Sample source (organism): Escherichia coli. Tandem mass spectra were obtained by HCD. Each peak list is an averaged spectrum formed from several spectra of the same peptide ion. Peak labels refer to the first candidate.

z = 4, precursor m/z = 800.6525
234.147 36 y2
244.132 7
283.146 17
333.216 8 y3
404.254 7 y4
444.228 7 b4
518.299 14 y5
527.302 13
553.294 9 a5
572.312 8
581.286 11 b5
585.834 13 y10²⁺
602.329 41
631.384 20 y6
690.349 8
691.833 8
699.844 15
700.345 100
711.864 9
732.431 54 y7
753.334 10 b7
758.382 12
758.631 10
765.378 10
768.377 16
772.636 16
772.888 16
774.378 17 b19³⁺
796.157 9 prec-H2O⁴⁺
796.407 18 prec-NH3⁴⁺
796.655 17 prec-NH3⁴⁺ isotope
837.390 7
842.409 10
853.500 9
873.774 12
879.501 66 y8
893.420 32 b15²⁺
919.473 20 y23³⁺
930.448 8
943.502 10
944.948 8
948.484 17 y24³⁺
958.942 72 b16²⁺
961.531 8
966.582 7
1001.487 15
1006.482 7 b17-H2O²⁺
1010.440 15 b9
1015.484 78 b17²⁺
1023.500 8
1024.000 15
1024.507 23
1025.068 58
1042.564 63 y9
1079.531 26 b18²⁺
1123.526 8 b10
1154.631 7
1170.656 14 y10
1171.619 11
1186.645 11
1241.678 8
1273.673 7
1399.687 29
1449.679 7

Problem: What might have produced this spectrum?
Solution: LGWSHGDQEIFTREEMIKYFTLNAVSK
Confidence: firm
Alternative assignments: none